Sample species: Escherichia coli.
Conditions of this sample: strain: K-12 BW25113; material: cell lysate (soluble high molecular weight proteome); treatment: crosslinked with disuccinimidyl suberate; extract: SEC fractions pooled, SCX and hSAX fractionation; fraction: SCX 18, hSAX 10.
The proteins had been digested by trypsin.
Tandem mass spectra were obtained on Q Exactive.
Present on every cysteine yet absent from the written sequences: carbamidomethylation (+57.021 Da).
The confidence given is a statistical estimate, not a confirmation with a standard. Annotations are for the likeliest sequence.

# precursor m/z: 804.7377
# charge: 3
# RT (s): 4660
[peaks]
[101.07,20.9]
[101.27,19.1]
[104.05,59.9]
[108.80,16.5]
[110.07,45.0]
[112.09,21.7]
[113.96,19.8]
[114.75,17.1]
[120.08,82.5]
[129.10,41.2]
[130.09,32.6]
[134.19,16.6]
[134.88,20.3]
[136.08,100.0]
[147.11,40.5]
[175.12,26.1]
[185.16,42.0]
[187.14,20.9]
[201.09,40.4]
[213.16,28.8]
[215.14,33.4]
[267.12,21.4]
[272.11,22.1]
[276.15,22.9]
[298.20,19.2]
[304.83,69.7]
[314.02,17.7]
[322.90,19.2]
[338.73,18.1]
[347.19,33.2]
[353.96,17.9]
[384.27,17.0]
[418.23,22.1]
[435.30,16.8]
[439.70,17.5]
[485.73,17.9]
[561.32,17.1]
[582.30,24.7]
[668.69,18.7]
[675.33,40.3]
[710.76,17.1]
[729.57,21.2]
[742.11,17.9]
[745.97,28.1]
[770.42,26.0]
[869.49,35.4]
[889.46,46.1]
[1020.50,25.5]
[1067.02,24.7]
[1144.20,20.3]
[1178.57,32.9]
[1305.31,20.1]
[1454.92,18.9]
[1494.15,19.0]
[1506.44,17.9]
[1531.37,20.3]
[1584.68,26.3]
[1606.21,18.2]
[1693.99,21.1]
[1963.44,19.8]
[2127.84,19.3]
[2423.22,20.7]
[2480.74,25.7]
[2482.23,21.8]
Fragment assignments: 147.11 y1+ +K | 276.15 y2+ +E | 347.19 y3+ +A | 418.23 y4+ +A | 675.33 y6+ +EQ | 889.46 y8+ +TI | 1020.50 y9+ +M | 1178.57 y11+ +SA | 213.16 b2+ +VI | 770.42 b7+ | 869.49 b8+ +V | 129.10 y1-H2O+ | 130.09 y1-NH3+ | 185.16 a2+ | 101.07 imm(Q) | 104.05 imm(M) | 136.08 imm(Y)
First choice: VIGCLNLVYMASAMTIEQAAEK
Posterior probability: 99%
Mods: only the fixed ones | Formula: C104H174N26O33S3 | Calculated mass: 2411.1899 Da | Mass error: +0.6 ppm | Explained intensity: 37% | Cleavages seen: 11 of 21 | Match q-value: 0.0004 | Taxon: Escherichia coli | Residues the ladder does not order: V1-I2, G3-L7, Y9-A11, S12-A13, T15-I16, E17-Q18